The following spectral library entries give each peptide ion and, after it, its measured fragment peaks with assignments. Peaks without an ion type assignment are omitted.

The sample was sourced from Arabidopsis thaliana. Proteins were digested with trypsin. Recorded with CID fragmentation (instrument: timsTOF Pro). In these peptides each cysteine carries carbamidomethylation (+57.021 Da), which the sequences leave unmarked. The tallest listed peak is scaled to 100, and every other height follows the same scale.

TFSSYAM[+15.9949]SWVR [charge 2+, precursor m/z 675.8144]
    336.151,16 b(3)+
    423.182,13 b(4)+
    460.278,13 y(3)+
    530.267,15 y(4)-NH3+
    542.755,13 y(9)-H2O++
    547.303,37 y(4)+
    666.802,22 p-H2O++
    694.342,59 y(5)+
    765.381,62 y(6)+
    928.449,62 y(7)+
    1015.470,15 y(8)+
    1016.476,19 y(8)+ isotope
    1102.506,100 y(9)+
Chance of being right: 0.99